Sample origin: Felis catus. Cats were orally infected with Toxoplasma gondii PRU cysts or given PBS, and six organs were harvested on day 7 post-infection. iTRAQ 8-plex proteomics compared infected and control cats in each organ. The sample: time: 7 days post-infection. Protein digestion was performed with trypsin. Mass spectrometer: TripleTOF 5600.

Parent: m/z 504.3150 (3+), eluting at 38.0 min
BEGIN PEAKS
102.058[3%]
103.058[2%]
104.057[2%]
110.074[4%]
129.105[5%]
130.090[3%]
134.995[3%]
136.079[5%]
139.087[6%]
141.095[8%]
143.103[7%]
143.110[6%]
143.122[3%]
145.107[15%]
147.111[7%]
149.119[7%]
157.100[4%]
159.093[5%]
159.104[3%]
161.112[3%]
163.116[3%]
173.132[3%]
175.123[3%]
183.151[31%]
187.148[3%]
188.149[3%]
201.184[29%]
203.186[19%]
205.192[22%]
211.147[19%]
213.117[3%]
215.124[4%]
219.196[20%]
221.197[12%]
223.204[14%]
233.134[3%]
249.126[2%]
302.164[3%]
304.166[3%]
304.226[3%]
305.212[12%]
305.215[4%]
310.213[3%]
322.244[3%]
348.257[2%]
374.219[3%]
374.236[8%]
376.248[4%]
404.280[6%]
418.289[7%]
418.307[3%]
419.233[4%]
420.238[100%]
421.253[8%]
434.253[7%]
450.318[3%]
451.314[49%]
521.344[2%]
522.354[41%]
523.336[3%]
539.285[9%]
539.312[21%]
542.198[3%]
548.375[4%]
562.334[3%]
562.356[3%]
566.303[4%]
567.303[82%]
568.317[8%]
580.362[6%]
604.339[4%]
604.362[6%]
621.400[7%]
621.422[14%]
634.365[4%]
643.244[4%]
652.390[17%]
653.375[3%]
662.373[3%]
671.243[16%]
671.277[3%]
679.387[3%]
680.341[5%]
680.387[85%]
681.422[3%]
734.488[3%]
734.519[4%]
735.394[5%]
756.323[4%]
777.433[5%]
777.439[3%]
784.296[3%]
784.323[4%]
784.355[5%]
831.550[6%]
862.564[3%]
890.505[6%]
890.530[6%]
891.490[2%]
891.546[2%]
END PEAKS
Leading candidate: [+304.2054]-DFLPLVAK[+304.2054]
Estimated probability: 99%
Not ruled out: none close
PTMs: an iTRAQ 8-plex tag on the N-terminus and an iTRAQ 8-plex tag on K8; Mass error: -9.8 ppm; Bond coverage: 7 of 7; Protein: Dihydropyrimidine dehydrogenase [NADP(+)] (DPYD, A0ABI7YEE6); Species: Felis catus; Observed mass: 1509.923 Da; Order not shown by the fragments: none
Labelled peaks:
m/z 451.314: y1
m/z 522.354: y2
m/z 621.422: y3
m/z 831.550: y5
m/z 420.238: b1
m/z 567.303: b2
m/z 680.387: b3
m/z 777.439: b4
m/z 890.530: b5
m/z 662.373: b3-H2O
m/z 539.312: a2
m/z 652.390: a3
m/z 310.213: internal PLV
m/z 305.212: tag ion